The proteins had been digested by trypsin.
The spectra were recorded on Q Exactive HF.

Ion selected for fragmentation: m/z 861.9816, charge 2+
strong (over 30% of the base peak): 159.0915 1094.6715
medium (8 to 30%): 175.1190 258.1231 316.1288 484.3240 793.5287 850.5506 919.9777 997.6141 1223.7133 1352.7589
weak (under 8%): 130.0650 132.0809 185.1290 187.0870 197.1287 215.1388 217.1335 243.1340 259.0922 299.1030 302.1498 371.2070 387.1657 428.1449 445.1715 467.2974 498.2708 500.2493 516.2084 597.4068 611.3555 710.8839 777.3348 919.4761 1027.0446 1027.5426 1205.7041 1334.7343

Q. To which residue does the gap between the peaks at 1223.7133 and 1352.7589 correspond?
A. They sit 129.0456 apart, and that matches glutamate (E) (residue mass 129.0426).

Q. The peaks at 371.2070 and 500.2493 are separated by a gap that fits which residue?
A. The separation is 129.0423, consistent with glutamate (E) at residue mass 129.0426.

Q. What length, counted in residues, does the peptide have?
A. It contains 15 residues.

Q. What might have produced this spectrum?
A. IAWEEPFGPVLPVIR, near certain, 99%

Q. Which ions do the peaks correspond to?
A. 159.0915 -> imm W, 175.1190 -> y1, 185.1290 -> b2, 197.1287 -> internal PV, 258.1231 -> internal AW, 259.0922 -> internal EE, 302.1498 -> internal PFG, 316.1288 -> internal WE, 371.2070 -> b3, 387.1657 -> internal AWE, 445.1715 -> internal WEE, 467.2974 -> y4-NH3, 484.3240 -> y4, 498.2708 -> internal PFGPV, 500.2493 -> b4, 516.2084 -> internal AWEE, 597.4068 -> y5, 611.3555 -> internal PFGPVL, 793.5287 -> y7, 850.5506 -> y8, 997.6141 -> y9, 1094.6715 -> y10, 1205.7041 -> y11-H2O, 1223.7133 -> y11, 1334.7343 -> y12-H2O, 1352.7589 -> y12

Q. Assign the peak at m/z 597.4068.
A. The identity of the m/z 597.4068 peak is y5: the last 5 residues (LPVIR), charge 1+.

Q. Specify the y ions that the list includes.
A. y1, y4, y5, y7, y8, y9, y10, y11 and y12.